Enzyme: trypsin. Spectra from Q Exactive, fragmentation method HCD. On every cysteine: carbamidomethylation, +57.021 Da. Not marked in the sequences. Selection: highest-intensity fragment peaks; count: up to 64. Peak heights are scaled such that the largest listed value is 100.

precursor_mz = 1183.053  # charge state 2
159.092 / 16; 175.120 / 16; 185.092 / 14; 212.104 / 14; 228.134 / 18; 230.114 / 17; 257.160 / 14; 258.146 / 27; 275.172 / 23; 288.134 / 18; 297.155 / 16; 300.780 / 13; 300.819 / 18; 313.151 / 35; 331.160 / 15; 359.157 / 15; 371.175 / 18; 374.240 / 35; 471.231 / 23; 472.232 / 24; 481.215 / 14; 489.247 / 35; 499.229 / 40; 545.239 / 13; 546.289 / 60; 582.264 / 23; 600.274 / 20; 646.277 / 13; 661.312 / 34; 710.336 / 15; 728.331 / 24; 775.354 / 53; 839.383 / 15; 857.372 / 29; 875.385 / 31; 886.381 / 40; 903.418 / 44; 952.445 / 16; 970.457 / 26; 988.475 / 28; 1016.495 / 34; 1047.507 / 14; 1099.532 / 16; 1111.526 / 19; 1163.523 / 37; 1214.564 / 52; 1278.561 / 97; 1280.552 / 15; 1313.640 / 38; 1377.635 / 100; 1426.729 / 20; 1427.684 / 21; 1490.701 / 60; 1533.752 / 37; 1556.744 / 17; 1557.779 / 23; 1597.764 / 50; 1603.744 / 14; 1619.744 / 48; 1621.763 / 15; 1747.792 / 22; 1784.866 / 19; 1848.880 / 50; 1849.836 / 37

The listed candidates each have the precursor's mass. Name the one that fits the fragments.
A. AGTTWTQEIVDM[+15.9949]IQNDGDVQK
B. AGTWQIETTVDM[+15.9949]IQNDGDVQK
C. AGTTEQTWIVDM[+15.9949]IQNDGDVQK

Answer: A

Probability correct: 0.99
Fragment assignments: 1377.635: y12, 1278.561: y11, 1490.701: y13, 546.289: y5, 775.354: y7, 1214.564: y11-CH4SO, 1848.880: y16, 1619.744: y14, 903.418: y8, 886.381: y8-NH3, 499.229: b5-H2O, 1163.523: y10, 313.151: b4-H2O, 374.240: y3, 661.312: y6, 1016.495: y9, 875.385: b8, 857.372: b8-H2O, 988.475: b9, 258.146: y2-NH3, 970.457: b9-H2O, 472.232: y4-NH3, 728.331: b7-H2O, 582.264: y10++, 275.172: y2, 1747.792: y15, 600.274: b6-H2O, 1784.866: y16-CH4SO, 228.134: internal-VQ, 288.134: internal-TW, 230.114: b3, 159.092: immonium W, 1099.532: y10-CH4SO, 359.157: internal-TQE, 331.160: b4, 257.160: y2-H2O, 212.104: b3-H2O